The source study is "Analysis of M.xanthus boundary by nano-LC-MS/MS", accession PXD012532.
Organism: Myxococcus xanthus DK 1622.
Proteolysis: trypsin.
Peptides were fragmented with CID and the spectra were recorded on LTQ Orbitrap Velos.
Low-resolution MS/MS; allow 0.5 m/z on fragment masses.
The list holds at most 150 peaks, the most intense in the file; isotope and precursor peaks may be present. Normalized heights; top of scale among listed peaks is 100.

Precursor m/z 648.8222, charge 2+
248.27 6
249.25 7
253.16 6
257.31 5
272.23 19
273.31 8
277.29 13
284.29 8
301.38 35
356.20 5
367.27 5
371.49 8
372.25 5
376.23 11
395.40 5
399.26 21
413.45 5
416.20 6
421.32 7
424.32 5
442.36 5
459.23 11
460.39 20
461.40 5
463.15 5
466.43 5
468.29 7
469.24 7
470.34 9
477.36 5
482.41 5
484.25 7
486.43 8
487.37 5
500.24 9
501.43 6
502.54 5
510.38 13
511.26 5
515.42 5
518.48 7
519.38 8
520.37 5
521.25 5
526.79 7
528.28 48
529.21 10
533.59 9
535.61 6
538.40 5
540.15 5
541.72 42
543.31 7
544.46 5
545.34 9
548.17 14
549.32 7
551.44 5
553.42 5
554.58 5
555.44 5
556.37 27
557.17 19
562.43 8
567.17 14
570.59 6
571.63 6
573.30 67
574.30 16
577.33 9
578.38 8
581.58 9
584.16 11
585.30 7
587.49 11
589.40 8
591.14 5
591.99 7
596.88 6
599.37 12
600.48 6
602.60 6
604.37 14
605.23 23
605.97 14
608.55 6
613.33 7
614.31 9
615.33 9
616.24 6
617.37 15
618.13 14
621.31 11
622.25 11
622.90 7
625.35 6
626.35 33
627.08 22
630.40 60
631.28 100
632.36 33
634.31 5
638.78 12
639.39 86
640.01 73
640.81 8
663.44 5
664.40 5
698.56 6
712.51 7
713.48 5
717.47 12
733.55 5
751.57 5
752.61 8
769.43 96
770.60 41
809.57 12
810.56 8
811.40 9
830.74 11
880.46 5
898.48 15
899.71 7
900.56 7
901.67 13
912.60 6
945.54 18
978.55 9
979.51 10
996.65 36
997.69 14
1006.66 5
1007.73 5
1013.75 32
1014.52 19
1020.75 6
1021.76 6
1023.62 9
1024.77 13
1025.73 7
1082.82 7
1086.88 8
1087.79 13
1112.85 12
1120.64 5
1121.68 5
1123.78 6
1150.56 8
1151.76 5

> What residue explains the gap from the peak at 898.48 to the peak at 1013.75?
Delta = 115.27; match: aspartate (D) (residue mass 115.03).

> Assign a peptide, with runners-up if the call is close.
SPVDEPGSNLPGK, 99%

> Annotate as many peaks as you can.
769.43: y8 or b8 | 639.39: precursor-H2O++ | 528.28: b5 or y5 | 996.65: b10 | 301.38: y3 | 1013.75: y10 | 399.26: b4 | 898.48: y9 | 997.69: b10 13C | 510.38: b5-H2O or y5-H2O | 979.51: b10-NH3 | 500.24: a5 | 978.55: b10-H2O | 1150.56: b12 | 625.35: b6 | 664.40: b7-H2O